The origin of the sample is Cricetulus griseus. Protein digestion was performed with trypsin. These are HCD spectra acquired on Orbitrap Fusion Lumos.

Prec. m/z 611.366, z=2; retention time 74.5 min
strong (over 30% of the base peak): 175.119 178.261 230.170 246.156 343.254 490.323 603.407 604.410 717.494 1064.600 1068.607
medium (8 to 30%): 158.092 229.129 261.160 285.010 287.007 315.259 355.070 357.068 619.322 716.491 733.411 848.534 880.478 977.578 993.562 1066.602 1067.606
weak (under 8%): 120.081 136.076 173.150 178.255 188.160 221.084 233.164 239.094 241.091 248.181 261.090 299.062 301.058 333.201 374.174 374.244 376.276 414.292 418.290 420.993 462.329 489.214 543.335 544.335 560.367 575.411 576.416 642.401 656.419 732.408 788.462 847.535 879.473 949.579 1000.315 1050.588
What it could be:
#1 [TMT6plex]-LFILMEAR (confident)
PTMs: a TMT 6/10/11-plex tag on the N-terminus
Elemental formula: C54[13C]4H97N12[15N]O13S
Monoisotopic mass: 1220.7154 Da
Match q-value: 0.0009
Species: Cricetulus griseus
Matched peaks:
175.119: y1
246.156: y2
619.322: y5
732.408: y6
879.473: y7
343.254: b1
490.323: b2
603.407: b3
716.491: b4
847.535: b5
158.092: y1-NH3
229.129: y2-NH3
489.214: y4-NH3
315.259: a1
462.329: a2
575.411: a3
374.174: internal LME
374.244: internal FIL
120.081: Imm-F
230.170: intact tag